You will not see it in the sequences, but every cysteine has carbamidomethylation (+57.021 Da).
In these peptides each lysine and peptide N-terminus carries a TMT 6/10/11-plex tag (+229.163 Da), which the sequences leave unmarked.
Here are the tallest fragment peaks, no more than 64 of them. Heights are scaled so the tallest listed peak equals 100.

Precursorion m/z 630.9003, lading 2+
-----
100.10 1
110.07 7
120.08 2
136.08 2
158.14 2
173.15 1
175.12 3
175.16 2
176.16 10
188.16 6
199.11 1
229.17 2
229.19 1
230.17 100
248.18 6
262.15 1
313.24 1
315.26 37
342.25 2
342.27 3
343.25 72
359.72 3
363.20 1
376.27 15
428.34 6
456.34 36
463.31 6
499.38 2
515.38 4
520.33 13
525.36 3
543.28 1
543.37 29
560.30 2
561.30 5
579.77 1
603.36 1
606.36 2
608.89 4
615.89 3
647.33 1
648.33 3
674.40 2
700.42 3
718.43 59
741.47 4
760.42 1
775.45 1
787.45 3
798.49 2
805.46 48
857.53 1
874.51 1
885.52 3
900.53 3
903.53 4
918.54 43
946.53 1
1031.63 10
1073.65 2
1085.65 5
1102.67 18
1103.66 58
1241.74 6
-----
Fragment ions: {"376.27": "y1", "463.31": "y2", "520.33": "y3", "718.43": "y5", "359.72": "y5²⁺", "805.46": "y6", "918.54": "y7", "343.25": "b1", "456.34": "b2", "543.37": "b3", "741.47": "b5", "798.49": "b6", "885.52": "b7", "603.36": "y4-H2O", "700.42": "y5-H2O", "787.45": "y6-H2O", "900.53": "y7-H2O", "525.36": "b3-H2O", "315.26": "a1", "428.34": "a2", "515.38": "a3", "857.53": "a7", "199.11": "PT internal", "230.17": "intact tag"}
Candidates:
1. IISPTGSK (0.99)
PTMs: only the fixed ones | Calculated mass: 1259.7855 Da | Precursor mass error: +0.4 ppm | Share of listed intensity explained: 72% | Backbone bonds with an ion: 6 of 7 | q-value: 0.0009 | From protein: Prohibitin (NEMVEDRAFT_v1g242223, A7S1L7) | Protein positions: 89-96 | Protein's organism: Nematostella vectensis | Measured neutral mass: 1259.786 Da | Residues the ladder does not order: P4-T5

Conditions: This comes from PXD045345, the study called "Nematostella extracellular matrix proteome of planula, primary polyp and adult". Source species: Nematostella vectensis. Sample details: material: decellularized mesoglea (extracellular matrix). The digest was prepared with trypsin. Instrument of acquisition: Q Exactive.